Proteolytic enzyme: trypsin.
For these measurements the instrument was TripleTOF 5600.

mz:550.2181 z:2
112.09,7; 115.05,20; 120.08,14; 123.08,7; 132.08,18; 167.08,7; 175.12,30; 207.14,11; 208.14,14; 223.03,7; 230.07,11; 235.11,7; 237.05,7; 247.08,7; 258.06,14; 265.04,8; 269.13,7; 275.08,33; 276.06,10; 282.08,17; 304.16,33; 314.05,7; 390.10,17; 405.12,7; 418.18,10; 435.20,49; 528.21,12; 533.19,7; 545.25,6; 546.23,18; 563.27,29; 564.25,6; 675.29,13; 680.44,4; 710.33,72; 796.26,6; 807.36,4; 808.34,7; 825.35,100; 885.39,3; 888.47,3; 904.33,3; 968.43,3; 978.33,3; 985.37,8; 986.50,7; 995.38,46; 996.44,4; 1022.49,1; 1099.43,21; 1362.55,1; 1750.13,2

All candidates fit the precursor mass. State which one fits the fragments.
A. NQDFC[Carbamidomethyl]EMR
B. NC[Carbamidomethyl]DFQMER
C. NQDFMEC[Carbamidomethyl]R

NC[Carbamidomethyl]DFQMER (B). Match counts for b and y ions: 3 for A, 10 for B and 2 for C.

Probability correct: 0.99
Fragment matches: imm(R-NH3) = 112.09, imm(F) = 120.08, y1 = 175.12, a2 = 247.08, b2-NH3 = 258.06, b2 = 275.08, internal-C[Carbamidomethyl]D = 276.06, y2 = 304.16, b3 = 390.10, y3-NH3 = 418.18, y3 = 435.20, y4-H2O = 545.25, y4-NH3 = 546.23, y4 = 563.27, y5 = 710.33, b6 = 796.26, y6-H2O = 807.36, y6-NH3 = 808.34, y6 = 825.35, y7 = 985.37, parent = 1099.43